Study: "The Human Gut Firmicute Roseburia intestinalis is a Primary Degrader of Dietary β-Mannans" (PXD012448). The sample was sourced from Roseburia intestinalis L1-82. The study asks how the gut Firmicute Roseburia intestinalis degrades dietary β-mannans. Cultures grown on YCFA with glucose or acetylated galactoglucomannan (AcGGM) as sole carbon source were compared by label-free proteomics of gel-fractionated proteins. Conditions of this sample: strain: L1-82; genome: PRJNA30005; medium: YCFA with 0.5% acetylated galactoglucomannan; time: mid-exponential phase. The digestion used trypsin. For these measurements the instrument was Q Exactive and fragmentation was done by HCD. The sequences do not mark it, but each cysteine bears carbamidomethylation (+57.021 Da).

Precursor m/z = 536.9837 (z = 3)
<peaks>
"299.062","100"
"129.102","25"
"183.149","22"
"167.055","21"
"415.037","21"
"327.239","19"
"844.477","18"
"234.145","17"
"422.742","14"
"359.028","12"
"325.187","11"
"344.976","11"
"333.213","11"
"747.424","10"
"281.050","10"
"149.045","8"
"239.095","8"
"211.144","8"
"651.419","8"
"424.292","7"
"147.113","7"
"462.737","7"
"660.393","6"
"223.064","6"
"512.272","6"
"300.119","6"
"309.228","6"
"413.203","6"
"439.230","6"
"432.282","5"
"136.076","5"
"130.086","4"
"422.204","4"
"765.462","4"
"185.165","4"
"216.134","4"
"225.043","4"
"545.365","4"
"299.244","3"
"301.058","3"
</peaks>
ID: KVVPINNPSDLVVSK (near certain)
Calculated monoisotopic mass: 1607.9247 Da
Precursor error: +2.9 ppm
Intensity explained: 46%
Bonds covered: 11 of 14
Protein match: 6-phosphogluconolactonase (pgl_2, C7GD36)
Organism: Roseburia intestinalis
Neutral mass: 1607.929 Da
Peak annotations:
| m/z | ion |
|---|---|
| 147.113 | y1 +K |
| 234.145 | y2 +S |
| 333.213 | y3 +V |
| 432.282 | y4 +V |
| 545.365 | y5 +L |
| 660.393 | y6 +D |
| 747.424 | y7 +S |
| 844.477 | y8 +P |
| 422.742 | y8++ |
| 327.239 | b3 +KVV |
| 424.292 | b4 +P |
| 651.419 | b6 +IN |
| 765.462 | b7 +N |
| 129.102 | y1-H2O |
| 130.086 | y1-NH3 |
| 216.134 | y2-H2O |
| 211.144 | b2-NH3 |
| 309.228 | b3-H2O |
| 299.244 | a3 |
| 300.119 | int(PSD) |
| 325.187 | int(PIN) |
| 413.203 | int(PSDL) |
| 439.230 | int(PINN) |
| 512.272 | int(PSDLV) |